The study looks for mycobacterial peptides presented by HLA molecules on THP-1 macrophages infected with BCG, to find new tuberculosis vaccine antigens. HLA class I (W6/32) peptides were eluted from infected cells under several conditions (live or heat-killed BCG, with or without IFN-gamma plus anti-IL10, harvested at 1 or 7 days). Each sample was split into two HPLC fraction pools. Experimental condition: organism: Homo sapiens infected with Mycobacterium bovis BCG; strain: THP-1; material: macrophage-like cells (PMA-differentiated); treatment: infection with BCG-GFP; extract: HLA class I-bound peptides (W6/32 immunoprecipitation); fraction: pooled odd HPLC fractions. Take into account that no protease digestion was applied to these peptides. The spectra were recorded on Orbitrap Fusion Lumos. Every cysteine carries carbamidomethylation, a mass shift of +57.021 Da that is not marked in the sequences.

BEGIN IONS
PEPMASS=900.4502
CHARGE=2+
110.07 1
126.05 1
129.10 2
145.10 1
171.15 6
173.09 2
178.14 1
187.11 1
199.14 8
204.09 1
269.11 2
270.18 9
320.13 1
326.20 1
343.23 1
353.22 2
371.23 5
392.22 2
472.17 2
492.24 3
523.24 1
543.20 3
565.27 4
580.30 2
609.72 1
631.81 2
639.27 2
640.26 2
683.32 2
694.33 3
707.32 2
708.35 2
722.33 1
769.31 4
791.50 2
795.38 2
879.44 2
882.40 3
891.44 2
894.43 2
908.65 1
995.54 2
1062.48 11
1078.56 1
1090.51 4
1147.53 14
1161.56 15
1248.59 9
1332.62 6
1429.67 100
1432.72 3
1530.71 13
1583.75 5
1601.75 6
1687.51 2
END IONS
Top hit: VVATPGQGPDRPQEVSY, 99%
Modified residues: none; Calculated monoisotopic mass: 1798.8850 Da; Share of listed intensity explained: 69%; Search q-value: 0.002; Protein: Glycogen synthase kinase-3 beta (GSK3B, P49841); Residues the ladder does not order: G6-Q7, P9-R11, P12-E14, S16-Y17
Explained peaks:
145.10 int. AT-28
171.15 a2
173.09 int. AT
187.11 int. VS
199.14 b2
269.11 y2
270.18 b3
343.23 a4
353.22 b4-18
371.23 b4
565.27 y10-18^2+
708.35 b14-17^2+
722.33 y6
891.44 precursor-18^2+
1078.56 b11
1090.51 y9
1147.53 y10
1332.62 y12
1429.67 y13
1432.72 b14
1530.71 y14
1583.75 y15-18
1601.75 y15